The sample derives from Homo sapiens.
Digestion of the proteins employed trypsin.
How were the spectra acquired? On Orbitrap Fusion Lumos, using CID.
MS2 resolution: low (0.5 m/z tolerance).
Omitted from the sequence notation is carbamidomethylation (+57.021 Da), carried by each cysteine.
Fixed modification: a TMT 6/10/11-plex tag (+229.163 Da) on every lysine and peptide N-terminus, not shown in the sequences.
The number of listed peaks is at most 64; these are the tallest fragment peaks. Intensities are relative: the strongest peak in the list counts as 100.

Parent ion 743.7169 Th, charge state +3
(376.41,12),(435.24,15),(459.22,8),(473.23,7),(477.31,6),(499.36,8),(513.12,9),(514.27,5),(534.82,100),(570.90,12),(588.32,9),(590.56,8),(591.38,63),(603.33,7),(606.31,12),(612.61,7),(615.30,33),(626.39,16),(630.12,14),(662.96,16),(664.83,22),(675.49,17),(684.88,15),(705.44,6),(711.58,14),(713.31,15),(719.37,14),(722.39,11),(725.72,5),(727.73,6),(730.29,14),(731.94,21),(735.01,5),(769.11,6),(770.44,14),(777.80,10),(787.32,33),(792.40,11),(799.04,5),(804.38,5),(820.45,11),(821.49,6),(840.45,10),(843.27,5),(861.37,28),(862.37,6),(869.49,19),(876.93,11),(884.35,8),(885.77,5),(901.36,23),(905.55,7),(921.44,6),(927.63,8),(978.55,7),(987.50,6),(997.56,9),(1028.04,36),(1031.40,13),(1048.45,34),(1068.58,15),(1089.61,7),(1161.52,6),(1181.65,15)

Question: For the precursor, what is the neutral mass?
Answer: Multiplying (m/z − 1.00728) by 3 gives a neutral mass of 2228.129 Da.

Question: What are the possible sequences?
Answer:
1. DQPSLVQAIFNGDPDEVR 0.99

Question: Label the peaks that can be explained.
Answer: b2 = 473.23; b8²⁺ = 534.82; b9²⁺ = 591.38; y5 = 615.30; b10²⁺ = 664.83; y6-NH3 = 713.31; y6 = 730.29; b5 = 770.44; y7 = 787.32; b13-H2O²⁺ = 799.04; b6 = 869.49; y8-NH3 = 884.35; y8 = 901.36; b16²⁺ = 978.55; b7 = 997.56; b17²⁺ = 1028.04; y9-NH3 = 1031.40; y9 = 1048.45; b8 = 1068.58; y10 = 1161.52; b9 = 1181.65

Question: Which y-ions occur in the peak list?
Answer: y5, y6, y7, y8, y9 and y10.

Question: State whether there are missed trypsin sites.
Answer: No missed cleavages.

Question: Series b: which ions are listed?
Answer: b2, b5, b6, b7, b8, b9, b10, b16 and b17.

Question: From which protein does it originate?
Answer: Serine/threonine-protein phosphatase 6 regulatory ankyrin repeat subunit A (ANKRD28, O15084), residues 8 to 25.